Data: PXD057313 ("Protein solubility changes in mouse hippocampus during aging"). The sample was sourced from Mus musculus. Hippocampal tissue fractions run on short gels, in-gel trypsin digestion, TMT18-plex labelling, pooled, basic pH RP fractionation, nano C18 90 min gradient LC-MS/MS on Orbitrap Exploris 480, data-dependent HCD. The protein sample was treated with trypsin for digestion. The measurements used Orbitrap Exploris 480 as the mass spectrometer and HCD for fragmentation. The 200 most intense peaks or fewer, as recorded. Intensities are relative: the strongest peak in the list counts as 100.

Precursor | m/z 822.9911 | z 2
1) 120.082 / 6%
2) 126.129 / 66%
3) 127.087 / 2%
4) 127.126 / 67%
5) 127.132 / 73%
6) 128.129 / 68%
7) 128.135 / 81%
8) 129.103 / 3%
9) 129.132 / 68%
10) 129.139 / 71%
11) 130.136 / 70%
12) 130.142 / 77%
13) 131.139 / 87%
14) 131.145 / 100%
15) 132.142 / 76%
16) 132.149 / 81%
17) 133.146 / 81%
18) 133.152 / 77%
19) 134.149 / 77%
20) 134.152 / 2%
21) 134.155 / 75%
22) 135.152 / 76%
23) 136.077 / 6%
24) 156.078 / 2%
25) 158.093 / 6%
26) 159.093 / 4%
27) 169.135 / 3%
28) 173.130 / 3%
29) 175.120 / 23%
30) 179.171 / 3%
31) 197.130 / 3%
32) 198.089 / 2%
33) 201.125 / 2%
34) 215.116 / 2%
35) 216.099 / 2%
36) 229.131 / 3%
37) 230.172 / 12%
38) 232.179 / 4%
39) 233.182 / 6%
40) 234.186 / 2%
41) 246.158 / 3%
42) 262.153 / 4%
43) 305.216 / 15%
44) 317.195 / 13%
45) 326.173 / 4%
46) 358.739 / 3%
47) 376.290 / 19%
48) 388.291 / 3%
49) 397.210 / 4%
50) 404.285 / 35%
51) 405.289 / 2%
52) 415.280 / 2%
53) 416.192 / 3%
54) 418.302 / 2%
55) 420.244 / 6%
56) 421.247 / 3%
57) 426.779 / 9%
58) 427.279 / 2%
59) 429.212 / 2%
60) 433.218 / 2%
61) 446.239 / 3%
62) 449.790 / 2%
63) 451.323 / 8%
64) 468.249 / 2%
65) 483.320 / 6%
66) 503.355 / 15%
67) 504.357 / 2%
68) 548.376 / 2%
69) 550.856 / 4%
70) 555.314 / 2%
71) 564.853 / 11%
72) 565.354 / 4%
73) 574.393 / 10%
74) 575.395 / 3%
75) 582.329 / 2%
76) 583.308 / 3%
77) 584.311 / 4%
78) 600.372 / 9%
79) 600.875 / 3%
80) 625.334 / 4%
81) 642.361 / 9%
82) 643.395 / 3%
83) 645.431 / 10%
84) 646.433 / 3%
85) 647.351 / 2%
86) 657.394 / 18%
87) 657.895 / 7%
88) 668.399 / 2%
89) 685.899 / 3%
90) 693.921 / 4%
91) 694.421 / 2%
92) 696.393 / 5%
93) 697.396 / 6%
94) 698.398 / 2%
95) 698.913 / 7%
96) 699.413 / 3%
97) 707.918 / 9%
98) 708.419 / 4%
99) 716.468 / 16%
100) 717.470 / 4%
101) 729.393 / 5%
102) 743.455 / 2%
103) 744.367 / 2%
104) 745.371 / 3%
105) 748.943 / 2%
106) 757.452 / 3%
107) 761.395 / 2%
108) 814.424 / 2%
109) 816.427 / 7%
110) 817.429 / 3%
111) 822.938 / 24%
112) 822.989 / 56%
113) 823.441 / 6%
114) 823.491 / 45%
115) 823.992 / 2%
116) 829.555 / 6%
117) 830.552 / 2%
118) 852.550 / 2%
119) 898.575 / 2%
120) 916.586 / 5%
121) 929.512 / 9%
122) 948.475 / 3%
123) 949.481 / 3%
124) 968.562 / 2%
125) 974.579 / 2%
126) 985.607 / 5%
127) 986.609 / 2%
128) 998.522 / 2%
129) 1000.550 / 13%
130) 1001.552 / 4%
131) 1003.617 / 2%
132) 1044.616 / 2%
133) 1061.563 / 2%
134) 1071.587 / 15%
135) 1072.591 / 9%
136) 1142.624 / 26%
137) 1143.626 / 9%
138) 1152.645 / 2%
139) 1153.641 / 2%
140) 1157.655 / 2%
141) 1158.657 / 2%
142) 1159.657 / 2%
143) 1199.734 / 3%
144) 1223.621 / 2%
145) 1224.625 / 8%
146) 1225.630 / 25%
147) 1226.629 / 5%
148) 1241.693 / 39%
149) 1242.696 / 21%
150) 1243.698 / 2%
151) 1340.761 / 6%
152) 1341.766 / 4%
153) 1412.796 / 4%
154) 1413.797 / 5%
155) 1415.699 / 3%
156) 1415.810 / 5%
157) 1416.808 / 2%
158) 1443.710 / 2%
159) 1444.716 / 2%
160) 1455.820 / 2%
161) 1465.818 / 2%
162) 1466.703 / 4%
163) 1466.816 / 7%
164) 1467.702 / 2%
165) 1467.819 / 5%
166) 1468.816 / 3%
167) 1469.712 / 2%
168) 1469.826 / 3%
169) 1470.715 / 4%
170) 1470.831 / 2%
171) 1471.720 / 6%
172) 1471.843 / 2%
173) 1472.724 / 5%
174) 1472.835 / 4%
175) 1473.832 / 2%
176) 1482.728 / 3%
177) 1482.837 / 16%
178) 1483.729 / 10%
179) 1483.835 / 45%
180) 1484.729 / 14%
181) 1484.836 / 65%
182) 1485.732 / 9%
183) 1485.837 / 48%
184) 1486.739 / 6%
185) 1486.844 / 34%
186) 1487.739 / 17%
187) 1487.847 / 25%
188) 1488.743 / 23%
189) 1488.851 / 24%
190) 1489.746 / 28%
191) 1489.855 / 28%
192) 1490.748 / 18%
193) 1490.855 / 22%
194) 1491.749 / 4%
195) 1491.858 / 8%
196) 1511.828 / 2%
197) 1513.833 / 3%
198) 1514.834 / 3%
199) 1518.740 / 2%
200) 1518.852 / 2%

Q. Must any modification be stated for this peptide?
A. Yes, specifically a TMTpro tag on the N-terminus.

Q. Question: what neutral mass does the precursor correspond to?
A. First m/z − 1.00728, then × 2: 1643.968 Da.

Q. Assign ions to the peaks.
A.
* 175.120 = y1
* 246.158 = y2
* 317.195 = y3
* 446.239 = y4
* 642.361 = y6
* 729.393 = y7
* 816.427 = y8
* 929.512 = y9
* 1000.550 = y10
* 1071.587 = y11
* 1142.624 = y12
* 1241.693 = y13
* 404.285 = b1
* 503.355 = b2
* 574.393 = b3
* 645.431 = b4
* 716.468 = b5
* 829.555 = b6
* 916.586 = b7
* 1003.617 = b8
* 1199.734 = b10
* 158.093 = y1-17
* 229.131 = y2-17
* 429.212 = y4-17
* 625.334 = y6-17
* 898.575 = b7-18
* 985.607 = b8-18
* 376.290 = a1
* 822.989 = precursor^2
* 326.173 = internal PVE
* 397.210 = internal PVEA
* 468.249 = internal PVEAA
* 305.216 = intact tag
* 126.129 = reporter
* 127.126 = reporter
* 127.132 = reporter
* 128.129 = reporter
* 128.135 = reporter
* 129.132 = reporter
* 129.139 = reporter
* 130.136 = reporter
* 130.142 = reporter
* 131.139 = reporter
* 131.145 = reporter
* 132.142 = reporter
* 132.149 = reporter
* 133.146 = reporter
* 133.152 = reporter
* 134.149 = reporter
* 134.152 = reporter
* 134.155 = reporter
* 135.152 = reporter
* 405.289 = b1 isotope
* 504.357 = b2 isotope
* 575.395 = b3 isotope
* 646.433 = b4 isotope
* 717.470 = b5 isotope
* 817.429 = y8 isotope
* 823.491 = precursor^2 isotope
* 823.992 = precursor^2 2nd isotope
* 830.552 = b6 isotope
* 986.609 = b8-18 isotope
* 1001.552 = y10 isotope
* 1072.591 = y11 isotope
* 1143.626 = y12 isotope
* 1242.696 = y13 isotope
* 1243.698 = y13 2nd isotope

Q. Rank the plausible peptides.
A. (tmtpro)-VVAAALSSPVEAAR
Probability: 99%